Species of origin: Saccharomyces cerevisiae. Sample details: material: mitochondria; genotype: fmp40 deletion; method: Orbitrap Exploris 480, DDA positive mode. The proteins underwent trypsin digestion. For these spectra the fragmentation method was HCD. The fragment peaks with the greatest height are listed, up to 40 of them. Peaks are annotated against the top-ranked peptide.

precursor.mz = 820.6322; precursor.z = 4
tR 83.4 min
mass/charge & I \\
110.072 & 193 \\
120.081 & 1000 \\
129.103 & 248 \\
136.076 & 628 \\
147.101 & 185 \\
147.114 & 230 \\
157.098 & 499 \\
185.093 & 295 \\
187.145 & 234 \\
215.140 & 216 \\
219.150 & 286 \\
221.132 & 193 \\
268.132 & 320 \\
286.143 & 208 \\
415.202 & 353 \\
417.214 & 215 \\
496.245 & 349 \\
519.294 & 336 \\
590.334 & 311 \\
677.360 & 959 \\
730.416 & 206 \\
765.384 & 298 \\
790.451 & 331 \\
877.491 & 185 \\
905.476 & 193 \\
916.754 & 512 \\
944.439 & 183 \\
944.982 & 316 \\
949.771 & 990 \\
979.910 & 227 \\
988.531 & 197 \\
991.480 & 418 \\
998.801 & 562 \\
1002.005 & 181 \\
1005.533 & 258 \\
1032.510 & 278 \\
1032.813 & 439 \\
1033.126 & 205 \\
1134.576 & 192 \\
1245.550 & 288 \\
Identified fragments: y5 = 519.294, y6 = 590.334, y7 = 677.360, y8 = 790.451, y9 = 905.476, y15++ = 765.384, y27+++ = 916.754, y28+++ = 949.771, y29+++ = 998.801, b2 = 185.093, b3 = 286.143, b24++ = 1245.550, b3-H2O = 268.132, b4-H2O = 415.202, a2 = 157.098, int LT-CO = 187.145, int LT = 215.140, imm H = 110.072, imm F = 120.081, imm Y = 136.076
Candidate peptides:
1) SPTFVGDLTMAHEGIVGGAEFGYDISAGSISR, carrying a calcium ion in place of two protons (+37.947 Da) at an undetermined site (0.40)
2) another sequence or form (0.60)
Observed mass: 3278.500 Da